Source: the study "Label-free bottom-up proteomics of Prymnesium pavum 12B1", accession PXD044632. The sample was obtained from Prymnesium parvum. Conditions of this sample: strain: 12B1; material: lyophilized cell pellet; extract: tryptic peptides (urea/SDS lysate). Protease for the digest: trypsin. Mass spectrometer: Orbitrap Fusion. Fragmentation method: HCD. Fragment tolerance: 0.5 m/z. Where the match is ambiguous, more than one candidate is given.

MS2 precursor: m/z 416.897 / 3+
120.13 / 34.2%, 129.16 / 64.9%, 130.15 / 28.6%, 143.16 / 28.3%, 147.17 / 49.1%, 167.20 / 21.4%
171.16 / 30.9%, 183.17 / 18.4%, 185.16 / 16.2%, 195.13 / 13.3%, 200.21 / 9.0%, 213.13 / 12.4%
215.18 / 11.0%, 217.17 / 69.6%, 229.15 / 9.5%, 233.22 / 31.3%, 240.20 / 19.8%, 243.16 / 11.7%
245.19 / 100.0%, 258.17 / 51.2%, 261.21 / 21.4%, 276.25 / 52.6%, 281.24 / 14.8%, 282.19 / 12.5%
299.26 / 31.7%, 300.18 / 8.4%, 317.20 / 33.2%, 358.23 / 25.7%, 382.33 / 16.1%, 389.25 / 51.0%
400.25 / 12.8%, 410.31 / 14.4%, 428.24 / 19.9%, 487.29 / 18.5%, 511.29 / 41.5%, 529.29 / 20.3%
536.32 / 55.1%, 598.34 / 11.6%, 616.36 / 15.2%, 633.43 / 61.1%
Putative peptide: KAVETSPFIEK
Confidence: secure, 99%
Modifications: none; Monoisotopic mass: 1247.6762 Da; Backbone bonds with an ion: 9 of 10; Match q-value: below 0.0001; Precursor neutral mass: 1247.669 Da
Fragment ions:
mz,ion
129.16,y1-H2O+
633.43,y5+
536.32,y4+
276.25,y2+
389.25,y3+
147.17,y1+
120.13,immonium F
317.20,y5++
299.26,b3+
529.29,b5+
428.24,b4+
487.29,b9++
183.17,b2-NH3+
616.36,b6+
281.24,b3-H2O+
410.31,b4-H2O+
195.13,y3++
400.25,a4+
598.34,b6-H2O+
200.21,b2+